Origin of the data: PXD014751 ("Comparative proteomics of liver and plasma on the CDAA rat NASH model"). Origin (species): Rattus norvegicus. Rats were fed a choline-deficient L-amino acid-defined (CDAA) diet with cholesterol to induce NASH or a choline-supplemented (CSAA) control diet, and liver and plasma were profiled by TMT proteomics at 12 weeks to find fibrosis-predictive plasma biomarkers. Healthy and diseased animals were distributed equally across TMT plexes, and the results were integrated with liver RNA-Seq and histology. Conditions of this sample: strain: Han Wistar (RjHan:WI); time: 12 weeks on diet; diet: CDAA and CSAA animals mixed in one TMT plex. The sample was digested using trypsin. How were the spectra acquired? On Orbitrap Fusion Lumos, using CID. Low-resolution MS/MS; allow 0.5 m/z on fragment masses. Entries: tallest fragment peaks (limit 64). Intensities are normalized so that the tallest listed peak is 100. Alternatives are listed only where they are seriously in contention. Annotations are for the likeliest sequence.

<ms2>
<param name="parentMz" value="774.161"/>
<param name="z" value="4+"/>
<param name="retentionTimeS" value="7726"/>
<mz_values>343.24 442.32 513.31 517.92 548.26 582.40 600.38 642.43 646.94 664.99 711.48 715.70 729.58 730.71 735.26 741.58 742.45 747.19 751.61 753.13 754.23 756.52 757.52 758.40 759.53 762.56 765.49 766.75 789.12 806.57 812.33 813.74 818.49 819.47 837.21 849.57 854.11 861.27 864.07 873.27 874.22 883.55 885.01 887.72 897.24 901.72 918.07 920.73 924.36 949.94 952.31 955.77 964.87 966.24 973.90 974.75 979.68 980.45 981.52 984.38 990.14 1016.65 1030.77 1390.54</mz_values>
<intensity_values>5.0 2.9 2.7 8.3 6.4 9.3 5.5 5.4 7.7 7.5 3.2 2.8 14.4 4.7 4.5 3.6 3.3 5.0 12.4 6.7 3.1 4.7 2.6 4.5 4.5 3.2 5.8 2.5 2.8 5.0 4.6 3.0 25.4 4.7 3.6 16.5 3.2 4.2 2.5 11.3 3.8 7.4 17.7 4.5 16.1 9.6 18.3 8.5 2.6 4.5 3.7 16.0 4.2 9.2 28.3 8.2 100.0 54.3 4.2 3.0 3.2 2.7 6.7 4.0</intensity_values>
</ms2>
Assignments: 343.24: b(1)+, 442.32: b(2)+, 513.31: b(3)+, 517.92: y(7)++, 548.26: y(5)+, 582.40: y(8)++, 642.43: b(4)+, 664.99: b(8)++, 729.58: b(5)+ or b(9)++, 751.61: y(15)+++, 818.49: y(17)+++ or y(12)++, 837.21: b(11)++, 849.57: b(16)+++, 873.27: b(17)+++, 883.55: y(13)++, 885.01: y(19)+++, 897.24: b(18)+++, 901.72: b(12)++, 918.07: y(20)+++, 920.73: b(19)+++, 966.24: b(13)++, 973.90: b(20)+++, 1016.65: y(7)-H2O+, 1030.77: b(14)++
Potential peptides:
1. (tmt)-LVAESLK(tmt)EESQEEEK(tmt)EAAAC(cam)R (confidence 0.99)
PTMs: a TMT 6/10/11-plex tag on the N-terminus, a TMT 6/10/11-plex tag on K7, a TMT 6/10/11-plex tag on K15 and carbamidomethylation on C20; Chemical formula: C122[13C]12H224N31[15N]3O46S; Calculated mass: 3092.6268 Da; Intensity explained: 44%; Cleavages seen: 15 of 20; Source protein: Anoctamin (Ano10, A0ABK0LE79); Protein positions: 798-818; Organism: Rattus norvegicus; Precursor neutral mass: 3092.615 Da